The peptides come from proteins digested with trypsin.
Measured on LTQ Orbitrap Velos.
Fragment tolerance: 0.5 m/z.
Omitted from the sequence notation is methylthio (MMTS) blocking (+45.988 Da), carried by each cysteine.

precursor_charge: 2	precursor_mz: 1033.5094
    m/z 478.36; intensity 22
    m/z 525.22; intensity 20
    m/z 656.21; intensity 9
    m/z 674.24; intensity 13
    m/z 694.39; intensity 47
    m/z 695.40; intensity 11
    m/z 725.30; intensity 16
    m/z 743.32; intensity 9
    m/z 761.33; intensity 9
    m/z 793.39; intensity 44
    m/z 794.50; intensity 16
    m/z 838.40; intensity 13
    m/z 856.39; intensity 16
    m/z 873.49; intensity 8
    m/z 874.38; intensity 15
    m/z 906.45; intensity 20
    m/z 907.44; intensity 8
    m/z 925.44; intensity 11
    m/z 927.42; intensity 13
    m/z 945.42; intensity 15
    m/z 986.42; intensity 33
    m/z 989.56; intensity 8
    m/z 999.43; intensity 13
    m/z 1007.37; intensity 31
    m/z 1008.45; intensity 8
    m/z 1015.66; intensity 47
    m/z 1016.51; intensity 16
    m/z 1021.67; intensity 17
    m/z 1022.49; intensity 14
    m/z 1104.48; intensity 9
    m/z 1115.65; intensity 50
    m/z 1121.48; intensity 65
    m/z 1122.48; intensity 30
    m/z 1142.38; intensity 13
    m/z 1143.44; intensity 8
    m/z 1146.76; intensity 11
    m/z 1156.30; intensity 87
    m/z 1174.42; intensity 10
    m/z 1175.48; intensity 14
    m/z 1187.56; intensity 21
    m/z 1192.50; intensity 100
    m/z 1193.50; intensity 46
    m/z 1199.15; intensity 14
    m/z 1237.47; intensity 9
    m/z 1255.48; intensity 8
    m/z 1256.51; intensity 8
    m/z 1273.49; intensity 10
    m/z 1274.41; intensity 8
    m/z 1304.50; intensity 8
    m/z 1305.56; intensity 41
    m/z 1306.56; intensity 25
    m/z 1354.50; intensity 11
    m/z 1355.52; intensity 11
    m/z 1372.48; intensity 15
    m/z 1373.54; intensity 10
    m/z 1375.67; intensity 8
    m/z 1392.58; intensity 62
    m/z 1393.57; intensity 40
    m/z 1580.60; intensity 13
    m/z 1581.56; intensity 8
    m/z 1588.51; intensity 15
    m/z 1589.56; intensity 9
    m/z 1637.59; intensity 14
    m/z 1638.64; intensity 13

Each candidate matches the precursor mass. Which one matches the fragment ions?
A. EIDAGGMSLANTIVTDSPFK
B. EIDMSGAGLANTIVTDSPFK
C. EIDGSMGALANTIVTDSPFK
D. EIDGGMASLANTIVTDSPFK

A, EIDAGGMSLANTIVTDSPFK. b and y ions with a match: 18 for A, 14 for B, 14 for C and 16 for D.

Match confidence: 99%
Assignments: y4 = 478.36; y6 = 694.39; y7 = 793.39; y8 = 906.45; y9 = 1007.37; y10 = 1121.48; y11 = 1192.50; y12 = 1305.56; y13 = 1392.58; y15 = 1580.60; y16 = 1637.59; b7 = 674.24; b8 = 761.33; b9 = 874.38; b10 = 945.42; b13 = 1273.49; b14 = 1372.48; b16 = 1588.51; y9-H2O = 989.56; y10-NH3 = 1104.48; y11-H2O = 1174.42; y11-NH3 = 1175.48; y13-NH3 = 1375.67; b6-H2O = 525.22; b7-H2O = 656.21; b8-H2O = 743.32; b9-H2O = 856.39; b10-H2O = 927.42; b12-H2O = 1142.38; b13-H2O = 1255.48; b14-H2O = 1354.50; y6 13C = 695.40; y7 13C = 794.50; y8 13C = 907.44; y9 13C = 1008.45; y10 13C = 1122.48; y11 13C = 1193.50; b13 13C = 1274.41; y12 13C = 1306.56; b14 13C = 1373.54; y13 13C = 1393.57; y15 13C = 1581.56; b16 13C = 1589.56; y16 13C = 1638.64